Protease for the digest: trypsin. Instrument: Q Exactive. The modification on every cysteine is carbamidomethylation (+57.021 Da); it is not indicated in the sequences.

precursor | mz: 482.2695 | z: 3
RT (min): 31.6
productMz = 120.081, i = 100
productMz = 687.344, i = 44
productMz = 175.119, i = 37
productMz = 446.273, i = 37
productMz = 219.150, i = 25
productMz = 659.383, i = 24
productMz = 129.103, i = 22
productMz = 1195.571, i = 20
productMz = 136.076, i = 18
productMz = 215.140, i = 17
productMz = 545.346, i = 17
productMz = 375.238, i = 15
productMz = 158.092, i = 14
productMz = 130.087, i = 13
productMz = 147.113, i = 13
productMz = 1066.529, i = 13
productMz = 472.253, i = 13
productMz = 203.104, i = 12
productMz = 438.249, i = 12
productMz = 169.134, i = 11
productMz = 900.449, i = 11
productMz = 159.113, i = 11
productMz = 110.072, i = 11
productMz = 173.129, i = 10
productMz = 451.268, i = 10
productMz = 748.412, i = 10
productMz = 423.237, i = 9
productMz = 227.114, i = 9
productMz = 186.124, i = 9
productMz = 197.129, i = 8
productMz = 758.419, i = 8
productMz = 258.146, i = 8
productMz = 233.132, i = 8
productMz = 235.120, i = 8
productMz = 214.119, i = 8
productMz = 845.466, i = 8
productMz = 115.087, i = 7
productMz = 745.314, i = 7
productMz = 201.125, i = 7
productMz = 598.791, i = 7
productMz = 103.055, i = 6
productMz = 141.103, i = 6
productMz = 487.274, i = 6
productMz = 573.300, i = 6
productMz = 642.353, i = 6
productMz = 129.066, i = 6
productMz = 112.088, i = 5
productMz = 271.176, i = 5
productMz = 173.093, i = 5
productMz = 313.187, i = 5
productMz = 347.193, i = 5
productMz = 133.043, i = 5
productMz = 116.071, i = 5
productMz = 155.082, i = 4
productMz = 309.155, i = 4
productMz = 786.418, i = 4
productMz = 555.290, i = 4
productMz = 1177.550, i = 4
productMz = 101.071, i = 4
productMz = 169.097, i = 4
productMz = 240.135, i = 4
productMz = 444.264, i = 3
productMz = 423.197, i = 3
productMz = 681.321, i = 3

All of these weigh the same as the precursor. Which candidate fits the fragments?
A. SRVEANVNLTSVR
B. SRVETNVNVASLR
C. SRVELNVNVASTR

It is B, SRVETNVNVASLR. The b and y ions that match come to 3 for A, 11 for B and 3 for C.

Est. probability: 0.99
Annotated peaks: 175.119: y1, 375.238: y3, 446.273: y4, 545.346: y5, 659.383: y6, 487.274: y9++, 472.253: b4, 573.300: b5, 687.344: b6, 786.418: b7, 900.449: b8, 158.092: y1-NH3, 271.176: y2-NH3, 642.353: y6-NH3, 227.114: b2-NH3, 555.290: b5-H2O, 758.419: a7, 240.135: int. VAS-H2O, 258.146: int. VAS, 313.187: int. VNV, 112.088: immonium R-NH3
Another precursor seems to contribute: FVEAGTRDDIYR (3+, m/z 481.24): 451.268: y3, 681.321: y5, 1066.529: y9, 1195.571: y10